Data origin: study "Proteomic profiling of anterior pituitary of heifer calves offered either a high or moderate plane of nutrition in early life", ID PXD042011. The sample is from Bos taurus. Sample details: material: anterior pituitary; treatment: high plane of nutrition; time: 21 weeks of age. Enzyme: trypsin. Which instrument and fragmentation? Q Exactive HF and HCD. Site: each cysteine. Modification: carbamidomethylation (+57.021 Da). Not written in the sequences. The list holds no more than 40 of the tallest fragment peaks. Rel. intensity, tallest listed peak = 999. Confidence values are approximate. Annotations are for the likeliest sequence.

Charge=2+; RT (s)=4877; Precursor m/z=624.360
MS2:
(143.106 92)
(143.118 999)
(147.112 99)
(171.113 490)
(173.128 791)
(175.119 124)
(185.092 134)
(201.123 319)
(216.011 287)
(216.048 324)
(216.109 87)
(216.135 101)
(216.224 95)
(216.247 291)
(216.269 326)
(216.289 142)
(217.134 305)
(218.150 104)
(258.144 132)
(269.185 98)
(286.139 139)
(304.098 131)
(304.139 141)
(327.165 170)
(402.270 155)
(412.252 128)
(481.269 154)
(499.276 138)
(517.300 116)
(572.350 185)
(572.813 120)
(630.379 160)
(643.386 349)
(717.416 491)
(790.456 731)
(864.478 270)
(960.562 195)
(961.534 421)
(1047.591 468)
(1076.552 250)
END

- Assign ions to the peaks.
  a2: 173.128
y7: 790.456
y10: 1047.591
y6: 643.386
b2: 201.123
y9: 960.562
y5: 572.350
b4-H2O: 327.165
internal LSG: 258.144
y1: 175.119

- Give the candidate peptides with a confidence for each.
  SLSGLFANAVLR 99%
Probably co-isolated: GIDPFSLDALAK, charge 2, m/z 623.84; its peaks: y1 147.112, b2 171.113, y2 218.150, b3 286.139, y4 402.270, y5 517.300, y6 630.379, y7 717.416, y8 864.478, y9 961.534